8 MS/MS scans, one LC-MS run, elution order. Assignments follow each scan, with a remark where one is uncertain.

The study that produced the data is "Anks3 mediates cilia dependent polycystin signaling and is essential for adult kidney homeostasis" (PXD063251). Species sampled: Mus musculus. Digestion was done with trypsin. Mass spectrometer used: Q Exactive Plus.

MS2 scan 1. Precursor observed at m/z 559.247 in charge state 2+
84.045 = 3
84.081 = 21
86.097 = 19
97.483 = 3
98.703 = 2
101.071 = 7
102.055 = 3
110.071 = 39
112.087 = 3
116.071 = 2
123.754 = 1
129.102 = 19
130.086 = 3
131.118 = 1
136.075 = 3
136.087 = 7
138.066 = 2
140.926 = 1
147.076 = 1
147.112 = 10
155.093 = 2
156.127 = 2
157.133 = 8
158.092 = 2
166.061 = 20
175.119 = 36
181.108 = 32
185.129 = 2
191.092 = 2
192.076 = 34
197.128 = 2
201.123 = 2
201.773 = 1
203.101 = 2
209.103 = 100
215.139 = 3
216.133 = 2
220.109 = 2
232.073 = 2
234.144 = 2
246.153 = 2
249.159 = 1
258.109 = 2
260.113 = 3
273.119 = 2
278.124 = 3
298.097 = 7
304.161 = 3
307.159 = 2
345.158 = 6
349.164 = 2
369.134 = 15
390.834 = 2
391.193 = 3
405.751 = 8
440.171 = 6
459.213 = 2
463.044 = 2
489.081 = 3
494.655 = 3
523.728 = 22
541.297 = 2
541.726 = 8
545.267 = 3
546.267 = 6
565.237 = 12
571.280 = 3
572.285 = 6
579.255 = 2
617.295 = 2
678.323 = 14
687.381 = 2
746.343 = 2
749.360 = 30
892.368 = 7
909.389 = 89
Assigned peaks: nothing assigned
Best hit: no confident match

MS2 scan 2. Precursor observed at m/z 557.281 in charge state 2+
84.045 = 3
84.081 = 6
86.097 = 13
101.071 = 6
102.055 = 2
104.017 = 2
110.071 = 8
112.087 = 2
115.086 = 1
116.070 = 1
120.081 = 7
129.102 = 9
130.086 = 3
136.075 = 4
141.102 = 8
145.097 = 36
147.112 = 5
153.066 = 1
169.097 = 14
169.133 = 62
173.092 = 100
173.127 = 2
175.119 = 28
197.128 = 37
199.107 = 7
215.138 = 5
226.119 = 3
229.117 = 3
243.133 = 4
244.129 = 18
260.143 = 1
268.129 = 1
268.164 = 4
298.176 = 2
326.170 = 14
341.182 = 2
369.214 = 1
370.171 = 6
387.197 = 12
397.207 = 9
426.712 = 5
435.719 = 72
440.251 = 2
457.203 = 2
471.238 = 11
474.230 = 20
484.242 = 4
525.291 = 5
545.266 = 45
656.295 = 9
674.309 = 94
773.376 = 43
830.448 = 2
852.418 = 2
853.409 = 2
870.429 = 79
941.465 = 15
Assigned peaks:
175.119  y1 +R
387.197  y3 +PD
474.230  y4 +S
545.266  y5 +A
674.309  y6 +E
773.376  y7 +V
870.429  y8 +P
435.719  y8²⁺
941.465  y9 +A
471.238  y9²⁺
173.092  b2 +TA
244.129  b3 +A
341.182  b4 +P
440.251  b5 +V
370.171  y3-NH3
457.203  y4-NH3
656.295  y6-H2O
852.418  y8-H2O
853.409  y8-NH3
426.712  y8-H2O²⁺
226.119  b3-H2O
145.097  a2
141.102  AP-CO internal
169.097  AP internal
169.133  PV-CO internal
197.128  PV internal
229.117  VE internal
268.164  APV internal
326.170  PVE internal
397.207  APVE internal
484.242  PVEAS internal
84.045  immonium E-H2O
102.055  immonium E
112.087  immonium R-NH3
Best hit: TAAPVEASPDR
Posterior probability: 0.99
Alternative assignments: none
Explained intensity: 89%; Order taken from the database: T1-A2, P9-D10

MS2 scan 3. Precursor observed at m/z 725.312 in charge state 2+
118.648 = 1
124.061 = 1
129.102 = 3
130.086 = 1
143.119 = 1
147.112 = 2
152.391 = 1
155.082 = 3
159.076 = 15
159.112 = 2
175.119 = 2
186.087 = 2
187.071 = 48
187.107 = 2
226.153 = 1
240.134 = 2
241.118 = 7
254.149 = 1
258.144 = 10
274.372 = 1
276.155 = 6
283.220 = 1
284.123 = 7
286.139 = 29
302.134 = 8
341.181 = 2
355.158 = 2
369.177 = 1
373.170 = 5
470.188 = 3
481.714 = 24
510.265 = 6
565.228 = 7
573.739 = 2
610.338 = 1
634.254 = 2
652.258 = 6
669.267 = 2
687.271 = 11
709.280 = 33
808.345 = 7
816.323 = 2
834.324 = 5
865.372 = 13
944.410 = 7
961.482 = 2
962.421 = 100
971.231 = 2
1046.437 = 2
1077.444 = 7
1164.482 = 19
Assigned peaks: nothing assigned
Best hit: no confident match

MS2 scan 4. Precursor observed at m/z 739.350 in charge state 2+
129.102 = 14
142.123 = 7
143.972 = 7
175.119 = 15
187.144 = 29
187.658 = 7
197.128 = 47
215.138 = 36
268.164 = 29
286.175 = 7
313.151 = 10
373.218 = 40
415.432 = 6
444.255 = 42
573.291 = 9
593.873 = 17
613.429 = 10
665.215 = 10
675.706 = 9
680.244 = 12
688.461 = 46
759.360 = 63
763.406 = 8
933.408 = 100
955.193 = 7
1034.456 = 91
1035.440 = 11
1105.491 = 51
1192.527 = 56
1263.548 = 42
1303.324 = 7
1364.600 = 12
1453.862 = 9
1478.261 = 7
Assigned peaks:
175.119  y1 +R
373.218  y3 +PT
444.255  y4 +A
573.291  y5 +E
759.360  y7 +GE
933.408  y8 +C[Propionamide]
1192.527  y11 +SAT
1263.548  y12 +A
1364.600  y13 +T
215.138  b2 +IT
286.175  b3 +A
1034.456  b10
1105.491  b11 +A
197.128  b2-H2O
268.164  b3-H2O
187.144  a2
Best hit: ITASATC[Propionamide]GEEAPTR
Posterior probability: 0.90
Alternative assignments: none
Explained intensity: 77%; Order taken from the database: S4-T6, G8-E9, P12-T13

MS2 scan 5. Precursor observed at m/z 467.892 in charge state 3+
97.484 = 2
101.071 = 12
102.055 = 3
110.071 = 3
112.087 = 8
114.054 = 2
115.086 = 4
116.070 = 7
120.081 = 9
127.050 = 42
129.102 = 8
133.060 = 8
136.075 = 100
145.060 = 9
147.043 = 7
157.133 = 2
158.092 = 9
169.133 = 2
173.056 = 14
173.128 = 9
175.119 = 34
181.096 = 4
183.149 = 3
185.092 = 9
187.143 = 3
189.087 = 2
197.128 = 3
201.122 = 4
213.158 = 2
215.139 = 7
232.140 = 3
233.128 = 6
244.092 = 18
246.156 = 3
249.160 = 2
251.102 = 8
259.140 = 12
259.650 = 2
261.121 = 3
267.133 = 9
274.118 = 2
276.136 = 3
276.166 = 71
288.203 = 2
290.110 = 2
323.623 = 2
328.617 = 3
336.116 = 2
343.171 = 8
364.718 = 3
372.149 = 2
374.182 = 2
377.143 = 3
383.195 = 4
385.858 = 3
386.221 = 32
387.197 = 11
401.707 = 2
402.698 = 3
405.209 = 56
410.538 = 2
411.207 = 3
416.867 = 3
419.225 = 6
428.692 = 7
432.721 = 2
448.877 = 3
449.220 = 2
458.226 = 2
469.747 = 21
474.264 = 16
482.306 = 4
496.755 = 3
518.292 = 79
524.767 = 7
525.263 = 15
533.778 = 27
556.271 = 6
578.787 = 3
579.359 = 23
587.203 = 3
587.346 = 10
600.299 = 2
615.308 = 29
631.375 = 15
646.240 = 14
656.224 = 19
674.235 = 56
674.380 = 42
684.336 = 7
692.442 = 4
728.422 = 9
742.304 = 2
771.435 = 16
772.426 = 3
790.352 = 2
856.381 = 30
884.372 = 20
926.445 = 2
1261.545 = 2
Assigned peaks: nothing assigned
Best hit: unidentified

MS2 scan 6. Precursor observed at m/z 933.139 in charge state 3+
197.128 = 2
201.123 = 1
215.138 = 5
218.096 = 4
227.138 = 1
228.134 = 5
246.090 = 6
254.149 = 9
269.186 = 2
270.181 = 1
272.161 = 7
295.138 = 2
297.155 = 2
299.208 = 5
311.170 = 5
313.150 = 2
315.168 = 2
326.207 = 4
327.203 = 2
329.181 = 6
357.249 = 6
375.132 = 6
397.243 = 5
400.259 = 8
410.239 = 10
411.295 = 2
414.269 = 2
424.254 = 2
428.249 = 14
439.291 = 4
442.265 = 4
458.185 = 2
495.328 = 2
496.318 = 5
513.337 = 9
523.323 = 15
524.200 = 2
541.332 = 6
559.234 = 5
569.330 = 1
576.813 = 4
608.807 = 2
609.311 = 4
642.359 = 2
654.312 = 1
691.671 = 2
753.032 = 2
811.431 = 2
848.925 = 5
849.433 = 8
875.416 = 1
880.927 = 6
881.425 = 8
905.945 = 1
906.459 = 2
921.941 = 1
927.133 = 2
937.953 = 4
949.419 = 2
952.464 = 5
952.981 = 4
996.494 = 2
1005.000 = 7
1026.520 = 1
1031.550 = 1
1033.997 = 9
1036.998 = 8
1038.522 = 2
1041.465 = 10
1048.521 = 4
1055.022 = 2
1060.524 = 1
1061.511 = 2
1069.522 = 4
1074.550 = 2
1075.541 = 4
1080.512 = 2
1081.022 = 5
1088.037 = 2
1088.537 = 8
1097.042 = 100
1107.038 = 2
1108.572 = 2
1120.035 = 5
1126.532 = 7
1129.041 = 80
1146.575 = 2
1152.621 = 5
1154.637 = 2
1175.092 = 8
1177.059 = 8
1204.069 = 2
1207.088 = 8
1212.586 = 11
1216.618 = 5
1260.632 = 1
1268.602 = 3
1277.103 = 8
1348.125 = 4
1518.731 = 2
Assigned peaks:
1031.550  y8
1216.618  y10 +QG
608.807  y10²⁺
880.927  y16²⁺
937.953  y17²⁺ +N
1036.998  y19²⁺ +PT
1080.512  y20²⁺ +S
1129.041  y21²⁺ +P
1207.088  y23²⁺ +GV
215.138  b2 +LT
272.161  b3 +G
442.265  b5 +LG
541.332  b6 +V
1152.621  y10-CH4SO
576.813  y10-CH4SO²⁺
848.925  y16-CH4SO²⁺
905.945  y17-CH4SO²⁺
1005.000  y19-CH4SO²⁺
1048.521  y20-CH4SO²⁺
1097.042  y21-CH4SO²⁺
1120.035  y21-H2O²⁺
1175.092  y23-CH4SO²⁺
197.128  b2-H2O
254.149  b3-H2O
424.254  b5-H2O
523.323  b6-H2O
952.981  b20-H2O²⁺
1108.572  b23-H2O²⁺
414.269  a5
513.337  a6
927.133  prec-H2O³⁺
228.134  GLG internal
270.181  LGV internal
295.138  PTN-H2O internal
311.170  TLN-H2O internal
313.150  PTN internal
327.203  GLGV internal
329.181  TLN internal
849.433  y16-CH4SO²⁺ M+1
881.425  y16²⁺ M+1
1081.022  y20²⁺ M+1
Best hit: LTGLGVPSPTNPFGAGDQGRPTLNQM[Oxidation]R
Posterior probability: 0.85
Alternative assignments: none of these (confidence 0.15)
Explained intensity: 62%; Order taken from the database: L1-T2, P9-T10, P12-D17, Q18-G19, R20-R27

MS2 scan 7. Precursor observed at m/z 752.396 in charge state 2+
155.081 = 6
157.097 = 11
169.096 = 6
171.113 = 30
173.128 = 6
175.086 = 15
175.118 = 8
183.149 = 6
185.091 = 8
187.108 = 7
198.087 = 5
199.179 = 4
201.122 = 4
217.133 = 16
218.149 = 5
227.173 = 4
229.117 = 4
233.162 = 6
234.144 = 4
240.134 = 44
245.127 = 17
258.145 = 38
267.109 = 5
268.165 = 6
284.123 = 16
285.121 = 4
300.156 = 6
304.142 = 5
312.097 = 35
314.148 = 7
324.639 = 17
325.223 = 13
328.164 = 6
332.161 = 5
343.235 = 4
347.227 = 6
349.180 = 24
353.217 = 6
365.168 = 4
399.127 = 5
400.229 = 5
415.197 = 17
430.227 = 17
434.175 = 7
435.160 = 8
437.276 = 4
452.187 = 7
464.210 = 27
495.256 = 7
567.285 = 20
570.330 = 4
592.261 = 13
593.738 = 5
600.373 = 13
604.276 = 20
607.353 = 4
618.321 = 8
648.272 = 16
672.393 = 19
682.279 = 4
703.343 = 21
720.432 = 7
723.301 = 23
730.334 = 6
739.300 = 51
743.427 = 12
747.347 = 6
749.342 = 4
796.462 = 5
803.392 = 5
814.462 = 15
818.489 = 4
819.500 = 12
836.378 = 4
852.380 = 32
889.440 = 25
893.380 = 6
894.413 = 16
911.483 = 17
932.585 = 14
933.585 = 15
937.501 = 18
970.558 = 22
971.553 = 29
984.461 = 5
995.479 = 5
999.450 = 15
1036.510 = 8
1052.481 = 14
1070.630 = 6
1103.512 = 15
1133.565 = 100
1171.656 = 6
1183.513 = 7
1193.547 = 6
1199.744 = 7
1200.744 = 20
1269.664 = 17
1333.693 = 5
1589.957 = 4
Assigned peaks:
218.149  y2 +AK
430.227  y4 +PD
604.276  y5 +C[Propionamide]
703.343  y6 +V
889.440  y8 +SV
1036.510  y9 +F
1133.565  y10 +P
567.285  y10²⁺
171.113  b2 +AV
258.145  b3 +S
201.122  y2-NH3
240.134  b3-H2O
353.217  b4-H2O
284.123  PDA internal
314.148  PFS-H2O internal
332.161  PFS internal
Best hit: AVSLPFSVVC[Propionamide]PDAK
Posterior probability: 0.75
Alternative assignments: none of these (confidence 0.25)

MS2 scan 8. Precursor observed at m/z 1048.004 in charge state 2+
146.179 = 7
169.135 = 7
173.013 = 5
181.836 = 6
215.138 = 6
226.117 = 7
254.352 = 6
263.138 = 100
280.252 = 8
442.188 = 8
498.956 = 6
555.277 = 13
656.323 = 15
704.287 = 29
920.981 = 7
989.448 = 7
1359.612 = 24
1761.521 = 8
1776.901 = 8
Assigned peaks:
263.138  y2 +PF
442.188  b5
555.277  b6 +L
656.323  b7 +T
1359.612  b13
215.138  LT internal
704.287  PSQEFD internal
Best hit: SPADALTPSQEFDVFGAVPF
Posterior probability: 0.90
Alternative assignments: none
Explained intensity: 70%; Order taken from the database: S1-A5, P8-D13, V14-V18, P19-F20